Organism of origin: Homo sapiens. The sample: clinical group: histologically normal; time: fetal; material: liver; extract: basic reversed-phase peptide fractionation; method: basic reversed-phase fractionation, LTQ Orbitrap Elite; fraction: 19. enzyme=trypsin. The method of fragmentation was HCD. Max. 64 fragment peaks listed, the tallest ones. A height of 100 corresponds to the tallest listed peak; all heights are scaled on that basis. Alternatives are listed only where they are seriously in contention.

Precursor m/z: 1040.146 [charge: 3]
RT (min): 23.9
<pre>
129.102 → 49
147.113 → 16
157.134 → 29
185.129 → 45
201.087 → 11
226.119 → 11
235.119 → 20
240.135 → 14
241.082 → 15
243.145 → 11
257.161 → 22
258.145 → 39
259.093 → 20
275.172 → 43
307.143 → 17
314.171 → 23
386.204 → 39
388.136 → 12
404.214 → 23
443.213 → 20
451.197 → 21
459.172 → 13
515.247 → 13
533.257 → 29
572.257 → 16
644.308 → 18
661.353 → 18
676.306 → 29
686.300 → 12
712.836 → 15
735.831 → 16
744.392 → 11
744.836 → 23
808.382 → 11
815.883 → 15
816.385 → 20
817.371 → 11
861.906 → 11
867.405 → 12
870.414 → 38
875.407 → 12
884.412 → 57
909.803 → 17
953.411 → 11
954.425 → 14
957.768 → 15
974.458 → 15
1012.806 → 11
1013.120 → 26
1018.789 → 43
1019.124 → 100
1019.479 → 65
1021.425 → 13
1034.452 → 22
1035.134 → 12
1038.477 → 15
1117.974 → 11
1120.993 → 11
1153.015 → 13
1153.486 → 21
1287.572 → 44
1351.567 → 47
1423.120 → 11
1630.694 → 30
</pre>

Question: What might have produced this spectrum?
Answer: LAEEENKAKAEASSGDHPTDTEM[Oxidation]KEEQK
Est. probability: 0.99
Other contenders: none found

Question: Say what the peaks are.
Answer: y1-H2O+ (129.10), y1+ (147.11), a2+ (157.13), b2+ (185.13), int(AE) (201.09), int(HP) (235.12), int(EE-H2O) (241.08), int(NK) (243.15), y2-H2O+ (257.16), y2-NH3+ (258.15), int(EE) (259.09), y2+ (275.17), b3+ (314.17), y3-H2O+ (386.20), int(EEE) (388.14), y3+ (404.21), b4+ (443.21), int(DHPT) (451.20), int(AEEE) (459.17), y4-H2O+ (515.25), y4+ (533.26), b5+ (572.26), y11-CH4SO++ (644.31), y5+ (661.35), y11++ (676.31), b6+ (686.30), y12-CH4SO++ (712.84), y12-H2O++ (735.83), y6-CH4SO+ (744.39), y12++ (744.84), y6+ (808.38), b16++ (815.88), b16++ isotope (816.39), b17-H2O++ (875.41), b17++ (884.41), y17++ (953.41), b19-H2O++ (974.46), y8+ (1038.48), y21++ (1153.02)

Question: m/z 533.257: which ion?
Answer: The ion y4+ gives the peak at m/z 533.257; it corresponds to the last 4 residues (EEQK), charge 1+.

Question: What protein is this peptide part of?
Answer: Peptidyl-prolyl cis-trans isomerase FKBP4 (FKBP4, Q02790), residues 418 to 445.